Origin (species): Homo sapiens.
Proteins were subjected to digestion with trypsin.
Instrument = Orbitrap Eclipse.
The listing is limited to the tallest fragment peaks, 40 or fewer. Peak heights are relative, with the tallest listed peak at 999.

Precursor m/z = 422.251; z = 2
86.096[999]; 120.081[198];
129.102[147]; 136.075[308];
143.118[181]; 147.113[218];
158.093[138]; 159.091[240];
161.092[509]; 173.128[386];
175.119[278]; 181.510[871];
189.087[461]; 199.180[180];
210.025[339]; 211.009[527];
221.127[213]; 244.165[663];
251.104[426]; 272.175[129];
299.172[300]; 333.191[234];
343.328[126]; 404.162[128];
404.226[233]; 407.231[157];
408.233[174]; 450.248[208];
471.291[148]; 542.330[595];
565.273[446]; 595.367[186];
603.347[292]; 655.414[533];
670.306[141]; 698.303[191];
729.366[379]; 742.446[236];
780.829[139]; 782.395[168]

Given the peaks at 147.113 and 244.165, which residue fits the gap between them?
The observed gap, 97.052, agrees with the residue mass of proline (P), 97.053.

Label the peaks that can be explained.
  147.11 y1 +K
  244.17 y2 +P
  471.29 y4 +NL
  542.33 y5 +A
  655.41 y6 +I
  742.45 y7 +S
  189.09 b2 +TS
  129.10 y1-18
  161.09 a2
  299.17 internal IAN
  86.10 Imm-L/I

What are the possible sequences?
  TSIANLPK (99%)

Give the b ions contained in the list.
b2.

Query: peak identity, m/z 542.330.
That's y5 at m/z 542.330, in other words the last 5 residues (ANLPK), charge 1+.

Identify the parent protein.
Acidic leucine-rich nuclear phosphoprotein 32 family member A (ANP32A, P39687), residues 55 to 62; it is shared, with other genes numbering 1.